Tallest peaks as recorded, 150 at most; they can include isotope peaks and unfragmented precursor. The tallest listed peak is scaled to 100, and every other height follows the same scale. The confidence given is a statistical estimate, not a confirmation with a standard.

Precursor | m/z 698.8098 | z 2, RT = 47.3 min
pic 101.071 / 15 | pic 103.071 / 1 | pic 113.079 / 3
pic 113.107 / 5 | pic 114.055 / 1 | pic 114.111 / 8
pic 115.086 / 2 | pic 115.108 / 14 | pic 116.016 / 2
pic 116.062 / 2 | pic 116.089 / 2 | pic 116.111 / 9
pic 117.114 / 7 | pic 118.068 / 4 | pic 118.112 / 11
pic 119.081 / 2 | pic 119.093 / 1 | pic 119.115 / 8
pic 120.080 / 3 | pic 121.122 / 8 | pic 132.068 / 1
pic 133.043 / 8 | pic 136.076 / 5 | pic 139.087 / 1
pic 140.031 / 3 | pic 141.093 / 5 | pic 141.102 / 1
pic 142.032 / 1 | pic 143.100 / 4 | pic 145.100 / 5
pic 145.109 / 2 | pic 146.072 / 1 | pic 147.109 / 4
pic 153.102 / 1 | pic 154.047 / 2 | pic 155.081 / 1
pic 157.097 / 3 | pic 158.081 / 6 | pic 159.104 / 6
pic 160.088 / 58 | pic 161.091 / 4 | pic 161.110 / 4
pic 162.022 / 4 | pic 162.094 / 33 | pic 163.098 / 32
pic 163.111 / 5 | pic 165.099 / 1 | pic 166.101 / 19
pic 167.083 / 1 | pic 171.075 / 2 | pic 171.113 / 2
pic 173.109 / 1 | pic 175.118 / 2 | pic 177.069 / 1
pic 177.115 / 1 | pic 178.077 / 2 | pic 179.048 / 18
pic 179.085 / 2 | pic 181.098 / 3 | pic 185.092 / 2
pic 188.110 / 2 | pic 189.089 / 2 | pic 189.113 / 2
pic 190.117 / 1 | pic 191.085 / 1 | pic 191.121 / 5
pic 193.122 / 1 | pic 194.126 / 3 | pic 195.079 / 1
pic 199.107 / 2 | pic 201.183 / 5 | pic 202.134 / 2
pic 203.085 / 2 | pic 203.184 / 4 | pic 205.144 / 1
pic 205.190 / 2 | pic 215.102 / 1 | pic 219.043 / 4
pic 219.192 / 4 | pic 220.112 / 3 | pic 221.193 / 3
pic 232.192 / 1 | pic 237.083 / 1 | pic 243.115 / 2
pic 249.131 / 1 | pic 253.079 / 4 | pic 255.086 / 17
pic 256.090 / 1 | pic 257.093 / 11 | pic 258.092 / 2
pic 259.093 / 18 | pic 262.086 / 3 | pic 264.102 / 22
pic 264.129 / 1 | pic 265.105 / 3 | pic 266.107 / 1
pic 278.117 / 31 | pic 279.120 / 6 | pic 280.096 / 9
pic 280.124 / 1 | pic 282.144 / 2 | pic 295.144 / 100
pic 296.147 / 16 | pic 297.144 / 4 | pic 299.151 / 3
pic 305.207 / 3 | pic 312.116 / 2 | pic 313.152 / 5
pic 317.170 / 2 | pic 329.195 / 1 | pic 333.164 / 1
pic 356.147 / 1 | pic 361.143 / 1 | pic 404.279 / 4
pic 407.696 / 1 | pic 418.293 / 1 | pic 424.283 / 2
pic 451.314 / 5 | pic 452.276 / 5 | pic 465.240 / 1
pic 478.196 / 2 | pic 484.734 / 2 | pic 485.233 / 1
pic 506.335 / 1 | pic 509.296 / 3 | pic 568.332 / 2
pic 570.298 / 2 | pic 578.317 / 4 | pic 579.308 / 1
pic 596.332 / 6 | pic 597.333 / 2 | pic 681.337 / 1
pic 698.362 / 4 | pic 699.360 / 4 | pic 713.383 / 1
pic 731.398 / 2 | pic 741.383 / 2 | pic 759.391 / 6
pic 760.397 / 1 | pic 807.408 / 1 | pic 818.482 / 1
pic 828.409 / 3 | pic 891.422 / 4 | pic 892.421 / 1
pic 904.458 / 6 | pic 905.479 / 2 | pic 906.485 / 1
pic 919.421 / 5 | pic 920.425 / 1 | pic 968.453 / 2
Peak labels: 179.048 -> y1 +C[Carbamidomethyl], 280.096 -> y2 +T, 478.196 -> y4 +PT, 452.276 -> b1 +[iTRAQ8plex]-F, 509.296 -> b2 +G, 596.332 -> b3 +S, 759.391 -> b4 +Y, 919.421 -> b5 +C[Carbamidomethyl], 262.086 -> y2-H2O, 578.317 -> b3-H2O, 741.383 -> b4-H2O, 424.283 -> a1, 568.332 -> a3, 731.398 -> a4, 133.043 -> imm C(cam), 136.076 -> imm Y, 113.107 -> tag reporter, 114.111 -> tag reporter, 115.108 -> tag reporter, 116.111 -> tag reporter, 117.114 -> tag reporter, 118.112 -> tag reporter, 119.115 -> tag reporter, 121.122 -> tag reporter, 597.333 -> b3 iso1, 760.397 -> b4 iso1, 920.425 -> b5 iso1
Candidate: [iTRAQ8plex]-FGSYC[Carbamidomethyl]PTTC[Carbamidomethyl]
Conf.: high
PTMs: an iTRAQ 8-plex tag on the N-terminus, carbamidomethylation on C5 and carbamidomethylation on C9 | Theoretical neutral mass: 1395.6106 Da | Precursor error: -4.0 ppm | Intensity explained: 20% | Source protein: Fibrinogen gamma chain (FGG, P02679) | Position in protein: 41-49 | Neutral mass: 1395.605 Da | Specificity: one end was not made by the enzyme | Order not fixed by the main ion series: P6-T7

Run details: The specimen is from Homo sapiens. The sample: material: uterosacral ligament connective tissue. Protease used: trypsin. Spectra from Q Exactive.